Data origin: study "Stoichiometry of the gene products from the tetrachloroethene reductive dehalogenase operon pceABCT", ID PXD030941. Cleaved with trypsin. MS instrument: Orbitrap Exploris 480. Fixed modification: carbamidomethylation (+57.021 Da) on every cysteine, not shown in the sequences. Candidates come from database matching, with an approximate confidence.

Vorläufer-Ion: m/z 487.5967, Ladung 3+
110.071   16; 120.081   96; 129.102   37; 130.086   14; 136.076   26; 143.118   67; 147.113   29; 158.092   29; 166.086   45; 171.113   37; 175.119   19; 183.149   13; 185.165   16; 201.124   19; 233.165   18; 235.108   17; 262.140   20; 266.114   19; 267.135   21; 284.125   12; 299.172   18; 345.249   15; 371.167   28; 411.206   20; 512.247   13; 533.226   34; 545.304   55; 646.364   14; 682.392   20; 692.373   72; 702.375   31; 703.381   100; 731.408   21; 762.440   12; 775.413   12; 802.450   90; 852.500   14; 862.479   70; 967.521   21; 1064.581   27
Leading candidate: EGPLPDAVVAHLDK - near certain
Mods: none
Error: +0.8 ppm
Intensity explained: 18%
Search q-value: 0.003
Order taken from the database: E1-P3, A7-V8, V9-L12
Fragment annotation: 129.102 is y1-H2O | 147.113 is y1 | 1064.581 is y10 | 967.521 is y9 | 682.392 is y6 | 262.140 is y2 | 266.114 is b3-H2O | 110.071 is imm. H | 130.086 is y1-NH3 | 852.500 is y8 | 284.125 is b3